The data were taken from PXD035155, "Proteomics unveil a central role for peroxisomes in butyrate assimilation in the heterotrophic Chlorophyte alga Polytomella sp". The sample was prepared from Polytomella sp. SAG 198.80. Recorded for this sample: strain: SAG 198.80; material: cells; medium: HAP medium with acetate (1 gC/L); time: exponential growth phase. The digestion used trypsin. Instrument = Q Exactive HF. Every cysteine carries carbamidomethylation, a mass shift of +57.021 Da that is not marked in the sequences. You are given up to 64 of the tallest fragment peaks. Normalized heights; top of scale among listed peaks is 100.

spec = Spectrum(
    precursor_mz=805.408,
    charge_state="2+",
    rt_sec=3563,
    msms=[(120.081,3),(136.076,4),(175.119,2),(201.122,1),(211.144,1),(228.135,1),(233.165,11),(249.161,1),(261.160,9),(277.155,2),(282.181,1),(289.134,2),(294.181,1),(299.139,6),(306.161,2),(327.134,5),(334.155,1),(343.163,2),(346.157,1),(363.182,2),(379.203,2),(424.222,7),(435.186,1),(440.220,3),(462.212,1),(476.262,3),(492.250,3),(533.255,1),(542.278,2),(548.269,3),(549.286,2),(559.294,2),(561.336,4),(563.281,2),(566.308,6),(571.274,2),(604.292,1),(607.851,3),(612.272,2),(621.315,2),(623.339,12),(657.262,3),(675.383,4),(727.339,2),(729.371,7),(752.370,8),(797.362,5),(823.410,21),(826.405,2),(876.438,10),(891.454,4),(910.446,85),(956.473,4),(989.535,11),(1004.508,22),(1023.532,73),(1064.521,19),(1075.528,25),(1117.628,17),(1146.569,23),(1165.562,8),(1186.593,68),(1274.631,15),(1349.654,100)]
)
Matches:
1. FIYYLSAEFLMGR (0.98)
Mods: none
Chemical formula: C78H112N16O19S
Bond coverage: 10 of 12
Observed mass: 1608.801 Da
Order not fixed by the main ion series: F1-I2, M11-G12
Peak annotations: y1 = 175.12, y3 = 363.18, y4 = 476.26, y5 = 623.34, y6 = 752.37, y7 = 823.41, y8 = 910.45, y9 = 1023.53, y10 = 1186.59, y11 = 1349.65, b2 = 261.16, b3 = 424.22, y3-NH3 = 346.16, a2 = 233.17, internal LS = 201.12, internal IY-CO = 249.16, internal IY = 277.16, internal YY-CO = 299.14, internal YY = 327.13, internal SAEF = 435.19, internal IYY = 440.22, immonium F = 120.08, immonium Y = 136.08